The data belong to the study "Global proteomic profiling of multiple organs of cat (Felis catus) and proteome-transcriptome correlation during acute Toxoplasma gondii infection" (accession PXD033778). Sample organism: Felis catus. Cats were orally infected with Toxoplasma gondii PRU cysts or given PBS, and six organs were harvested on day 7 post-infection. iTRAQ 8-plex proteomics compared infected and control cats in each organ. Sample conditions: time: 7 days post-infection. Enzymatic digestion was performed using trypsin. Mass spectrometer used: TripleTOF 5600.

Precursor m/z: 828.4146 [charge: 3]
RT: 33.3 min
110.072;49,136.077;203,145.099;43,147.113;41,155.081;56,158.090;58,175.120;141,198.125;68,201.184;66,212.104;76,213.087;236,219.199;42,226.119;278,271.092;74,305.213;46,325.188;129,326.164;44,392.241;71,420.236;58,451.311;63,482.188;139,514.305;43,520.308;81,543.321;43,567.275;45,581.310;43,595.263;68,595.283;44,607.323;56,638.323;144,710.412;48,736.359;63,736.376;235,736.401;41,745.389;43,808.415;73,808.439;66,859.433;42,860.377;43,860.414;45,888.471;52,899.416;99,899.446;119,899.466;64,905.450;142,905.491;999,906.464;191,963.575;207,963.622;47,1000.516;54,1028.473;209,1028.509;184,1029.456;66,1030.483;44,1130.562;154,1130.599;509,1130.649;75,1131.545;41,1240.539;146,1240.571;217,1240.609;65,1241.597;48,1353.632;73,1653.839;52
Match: [iTRAQ8plex]-SQSEYEPDIPQPGLGYSGVR [0.99]
PTMs: an iTRAQ 8-plex tag on the N-terminus
Molecular formula: C102[13C]7H167N28[15N]O37
Precursor error: -2.5 ppm
Matched intensity: 57%
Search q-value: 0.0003
From protein: protein kinase C (PKN2, A0ABI7YXM7)
Measured neutral mass: 2482.222 Da
Matched peaks: 175.12 (y1 +R); 581.31 (y5); 638.32 (y6 +G); 808.44 (y8 +GL); 905.49 (y9 +P); 1130.60 (y11 +PQ); 392.24 (b1 +[iTRAQ8plex]-S); 520.31 (b2 +Q); 736.38 (b4 +SE); 899.45 (b5 +Y); 1028.47 (b6 +E); 1240.57 (b8 +PD); 1353.63 (b9 +I); 158.09 (y1-NH3); 888.47 (y9-NH3); 155.08 (int. PG); 198.13 (int. PQ-CO); 213.09 (int. PD); 226.12 (int. PQ); 325.19 (int. PGLG); 136.08 (Imm-Y); 305.21 (tag ion)